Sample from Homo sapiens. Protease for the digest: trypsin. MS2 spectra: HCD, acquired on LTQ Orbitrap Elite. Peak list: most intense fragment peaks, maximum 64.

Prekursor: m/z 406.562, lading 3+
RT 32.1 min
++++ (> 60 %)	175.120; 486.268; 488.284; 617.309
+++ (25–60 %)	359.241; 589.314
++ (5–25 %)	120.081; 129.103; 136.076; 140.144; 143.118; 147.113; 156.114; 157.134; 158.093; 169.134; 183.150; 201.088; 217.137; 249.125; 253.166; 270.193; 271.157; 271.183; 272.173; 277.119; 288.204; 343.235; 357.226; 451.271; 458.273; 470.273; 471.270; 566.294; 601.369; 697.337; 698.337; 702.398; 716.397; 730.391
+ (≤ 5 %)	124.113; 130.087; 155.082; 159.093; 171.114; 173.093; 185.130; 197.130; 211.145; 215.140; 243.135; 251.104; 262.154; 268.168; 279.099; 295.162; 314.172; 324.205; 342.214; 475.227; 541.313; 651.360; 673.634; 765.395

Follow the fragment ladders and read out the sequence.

Precursor at m/z 406.562 and 3+, hence neutral mass 1216.664 Da.

y ions read from the C-terminal end; the starting point is water plus a proton (19.018):
y1 175.120: +156.102 = R
y2 288.204: +113.084 = L/I
y3 359.241: +71.037 = A
y4 488.284: +129.043 = E
y5 601.369: +113.085 = L/I
The whole peptide (MH+) lies 616.30 above the last y ion, matching a gap of unknown composition

b series, reading in from the N-terminus, initial value a proton (1.007):
b2 270.193: +269.186 = maybe L/I + R; order not shown
b3 357.226: +87.033 = S
b4 486.268: +129.042 = E
b5 617.309: +131.041 = M
b6 730.391: +113.082 = L/I

Sequence with mass gaps: <gap 269.186>SEMLEALR. Each L may be isoleucine.

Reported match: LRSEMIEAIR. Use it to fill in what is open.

LR accounts for the 269.186 gap (calc. 269.185).
Its calculated mass is 1216.660 Da, and the precursor gives 1216.664.

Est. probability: 0.99
What each peak is:
mz,ion
157.134,int(AI-CO)
158.093,y1-NH3
173.093,int(EA-CO)
175.120,y1
185.130,int(AI)
201.088,int(EA)
215.140,int(IE-CO)
243.135,int(IE)
253.166,b2-NH3
270.193,b2
288.204,y2
314.172,int(IEA)
342.214,y3-NH3
357.226,b3
359.241,y3
458.273,a4
470.273,y4-H2O
486.268,b4
488.284,y4
589.314,a5
601.369,y5
617.309,b5
702.398,a6
730.391,b6